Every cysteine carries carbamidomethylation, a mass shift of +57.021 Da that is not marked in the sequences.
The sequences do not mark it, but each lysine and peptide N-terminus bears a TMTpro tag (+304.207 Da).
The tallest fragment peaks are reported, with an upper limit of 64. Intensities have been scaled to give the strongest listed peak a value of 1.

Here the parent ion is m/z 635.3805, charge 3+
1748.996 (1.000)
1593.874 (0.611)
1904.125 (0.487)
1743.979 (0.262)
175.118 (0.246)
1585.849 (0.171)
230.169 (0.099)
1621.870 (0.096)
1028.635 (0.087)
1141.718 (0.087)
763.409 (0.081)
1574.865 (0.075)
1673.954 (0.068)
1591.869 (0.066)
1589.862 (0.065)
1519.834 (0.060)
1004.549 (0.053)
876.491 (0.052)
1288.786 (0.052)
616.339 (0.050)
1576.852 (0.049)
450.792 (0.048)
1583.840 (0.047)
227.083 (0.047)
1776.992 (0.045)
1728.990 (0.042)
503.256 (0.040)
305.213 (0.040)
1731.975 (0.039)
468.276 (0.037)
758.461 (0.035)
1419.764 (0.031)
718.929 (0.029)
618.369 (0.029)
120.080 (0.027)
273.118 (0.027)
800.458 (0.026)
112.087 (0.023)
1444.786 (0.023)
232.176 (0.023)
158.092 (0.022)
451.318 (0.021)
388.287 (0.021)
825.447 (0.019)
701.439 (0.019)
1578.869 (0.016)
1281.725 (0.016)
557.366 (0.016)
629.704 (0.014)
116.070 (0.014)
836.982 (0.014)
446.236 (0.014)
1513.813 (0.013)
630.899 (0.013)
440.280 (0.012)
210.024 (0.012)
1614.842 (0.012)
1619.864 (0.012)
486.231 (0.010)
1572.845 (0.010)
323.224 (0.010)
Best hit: YKQIFLGGVDR (very strong, 99%)
Formula: C76[13C]14H144N18[15N]4O22; Error: +1.1 ppm; Cleavages seen: 9 of 10; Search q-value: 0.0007; Protein: ADP/ATP translocase 1 (Slc25a4, Q05962); Species: Rattus norvegicus
Peaks accounted for:
175.118: y1
446.236: y4
503.256: y5
616.339: y6
763.409: y7
876.491: y8
1004.549: y9
718.929: y10++
468.276: b1
450.792: b2++
1028.635: b3
1141.718: b4
1288.786: b5
701.439: b6++
758.461: b8++
158.092: y1-NH3
273.118: y2-NH3
486.231: y5-NH3
440.280: a1
629.704: precursor-NH3+++
1904.125: precursor
112.087: Imm-R-NH3
120.080: Imm-F
305.213: cleaved tag

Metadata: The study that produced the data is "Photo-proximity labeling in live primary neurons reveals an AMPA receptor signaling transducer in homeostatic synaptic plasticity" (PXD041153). Sampled organism(s): Rattus norvegicus. Conditions of this sample: material: primary neurons. The peptides result from digestion with trypsin. Instrument | Orbitrap Exploris 480. Processing: isotope clusters collapsed and converted to charge 1; other peaks left as measured.